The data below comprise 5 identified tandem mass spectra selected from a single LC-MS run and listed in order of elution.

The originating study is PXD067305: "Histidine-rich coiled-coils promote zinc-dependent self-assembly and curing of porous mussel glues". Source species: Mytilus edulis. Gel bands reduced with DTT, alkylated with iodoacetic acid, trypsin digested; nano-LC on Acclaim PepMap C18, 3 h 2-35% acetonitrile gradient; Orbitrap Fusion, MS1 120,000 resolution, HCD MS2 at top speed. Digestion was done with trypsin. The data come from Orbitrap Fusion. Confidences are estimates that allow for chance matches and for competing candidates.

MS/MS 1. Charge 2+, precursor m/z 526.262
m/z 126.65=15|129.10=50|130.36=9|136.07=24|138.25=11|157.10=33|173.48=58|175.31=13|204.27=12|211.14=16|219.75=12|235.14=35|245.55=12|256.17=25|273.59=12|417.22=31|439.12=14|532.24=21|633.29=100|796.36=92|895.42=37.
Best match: GVVYTDANGR (98%)
Share of listed intensity explained: 65%
Measured neutral mass: 1050.509 Da
Assignments:
633.29 → y6
796.36 → y7
129.10 → a2
895.42 → y8
157.10 → b2
417.22 → y4
256.17 → b3
136.07 → imm Y
532.24 → y5

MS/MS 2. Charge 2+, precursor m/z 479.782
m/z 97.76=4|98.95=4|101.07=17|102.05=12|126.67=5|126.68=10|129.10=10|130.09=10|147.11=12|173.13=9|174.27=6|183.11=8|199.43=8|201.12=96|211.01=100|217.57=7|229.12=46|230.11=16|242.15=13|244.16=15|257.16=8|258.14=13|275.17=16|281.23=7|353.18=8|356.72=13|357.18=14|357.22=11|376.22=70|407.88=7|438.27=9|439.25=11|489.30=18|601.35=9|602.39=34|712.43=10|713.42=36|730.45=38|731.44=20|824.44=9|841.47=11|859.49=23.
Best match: VEQLITQK (99%)
Share of listed intensity explained: 68%
Measured neutral mass: 957.549 Da
Assignments:
201.12 → a2
376.22 → y3
229.12 → b2
730.45 → y6
713.42 → y6-NH3
602.39 → y5
859.49 → y7
489.30 → y4
101.07 → imm Q
230.11 → internal-TQ
275.17 → y2
357.18 → b3
242.15 → internal-QL
356.72 → y6-H2O++
258.14 → y2-NH3
102.05 → imm E
147.11 → y1
841.47 → y7-H2O
357.22 → y6-NH3++
130.09 → y1-NH3
129.10 → y1-H2O
712.43 → y6-H2O
257.16 → y2-H2O

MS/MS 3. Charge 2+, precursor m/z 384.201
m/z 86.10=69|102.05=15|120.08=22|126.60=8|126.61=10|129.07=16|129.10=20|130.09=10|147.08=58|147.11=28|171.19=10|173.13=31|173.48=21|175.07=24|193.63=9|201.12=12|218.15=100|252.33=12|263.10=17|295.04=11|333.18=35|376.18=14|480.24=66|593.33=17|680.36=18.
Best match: SSIFDAK (98%)
Share of listed intensity explained: 78%
Measured neutral mass: 766.387 Da
Assignments:
218.15 → y2
86.10 → imm L/I
480.24 → y4
147.08 → a2
333.18 → y3
147.11 → y1
175.07 → b2
120.08 → imm F
129.10 → y1-H2O
680.36 → y6
593.33 → y5
263.10 → internal-FD
376.18 → internal-IFD
201.12 → y2-NH3
130.09 → y1-NH3

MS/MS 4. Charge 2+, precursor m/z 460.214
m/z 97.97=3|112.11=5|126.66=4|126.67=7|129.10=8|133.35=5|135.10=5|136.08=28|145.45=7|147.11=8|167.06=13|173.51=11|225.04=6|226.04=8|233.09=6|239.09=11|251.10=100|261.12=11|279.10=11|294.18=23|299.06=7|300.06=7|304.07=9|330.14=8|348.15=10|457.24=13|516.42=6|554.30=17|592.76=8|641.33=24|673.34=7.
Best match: DYSPYFK (85%)
Share of listed intensity explained: 66%
Measured neutral mass: 918.413 Da
Assignments:
251.10 → a2
136.08 → imm Y
641.33 → y5
294.18 → y2
554.30 → y4
457.24 → y3
279.10 → b2
261.12 → internal-PY
348.15 → internal-YSP
129.10 → y1-H2O
147.11 → y1
330.14 → internal-YSP-H2O

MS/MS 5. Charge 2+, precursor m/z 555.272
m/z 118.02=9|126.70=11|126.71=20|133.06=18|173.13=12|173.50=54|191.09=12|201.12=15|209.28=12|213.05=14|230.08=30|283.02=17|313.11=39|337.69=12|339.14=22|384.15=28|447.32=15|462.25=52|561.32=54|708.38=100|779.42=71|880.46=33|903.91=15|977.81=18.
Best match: DNTAFVTWR (98%)
Share of listed intensity explained: 66%
Measured neutral mass: 1108.529 Da
Assignments:
708.38 → y5
779.42 → y6
561.32 → y4
462.25 → y3
313.11 → b3-H2O
880.46 → y7
230.08 → b2
384.15 → b4-H2O
201.12 → internal-VT
213.05 → b2-NH3
173.13 → internal-VT-CO